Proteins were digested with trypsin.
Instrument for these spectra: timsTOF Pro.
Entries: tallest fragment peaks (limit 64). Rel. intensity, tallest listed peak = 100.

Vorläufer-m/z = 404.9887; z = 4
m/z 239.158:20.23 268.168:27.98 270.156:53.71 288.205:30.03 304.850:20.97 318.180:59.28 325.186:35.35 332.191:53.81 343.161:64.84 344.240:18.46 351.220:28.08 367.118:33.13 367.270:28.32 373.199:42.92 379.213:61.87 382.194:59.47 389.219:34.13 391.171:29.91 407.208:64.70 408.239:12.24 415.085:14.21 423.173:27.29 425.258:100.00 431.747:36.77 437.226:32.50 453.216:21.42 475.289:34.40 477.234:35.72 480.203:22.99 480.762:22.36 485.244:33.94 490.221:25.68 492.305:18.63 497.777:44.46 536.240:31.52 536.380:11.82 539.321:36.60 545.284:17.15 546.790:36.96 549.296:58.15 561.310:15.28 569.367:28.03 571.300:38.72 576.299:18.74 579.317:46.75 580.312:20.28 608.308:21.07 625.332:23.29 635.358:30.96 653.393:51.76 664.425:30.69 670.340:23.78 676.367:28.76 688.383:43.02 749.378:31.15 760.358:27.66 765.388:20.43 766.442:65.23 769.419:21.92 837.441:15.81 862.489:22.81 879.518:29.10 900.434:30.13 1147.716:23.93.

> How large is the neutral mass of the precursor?
From (m/z − 1.00728) × 4 we get 1615.926 Da.

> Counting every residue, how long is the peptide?
Number of residues: 14.

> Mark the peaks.
m/z 288.205: y2
m/z 425.258: y3
m/z 270.156: y4++
m/z 766.442: y6
m/z 879.518: y7
m/z 497.777: y8++
m/z 332.191: y8+++
m/z 688.383: y12++
m/z 408.239: y3-NH3
m/z 635.358: y5-NH3
m/z 318.180: y5-NH3++
m/z 862.489: y7-NH3
m/z 431.747: y7-NH3++
m/z 268.168: int. GPL
m/z 325.186: int. PLN
m/z 343.161: int. LND

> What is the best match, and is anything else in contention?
{"IKGPLNDLNLNHLR": "firm, 99%"}

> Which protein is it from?
Translocation and assembly module TamB C-terminal domain-containing protein (Fjoh_4592, A5FB26), residues 274 to 287.

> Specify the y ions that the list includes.
y2, y3, y4, y6, y7, y8 and y12.

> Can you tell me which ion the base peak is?
m/z 425.258, ion y3, the last 3 residues (HLR), charge 1+.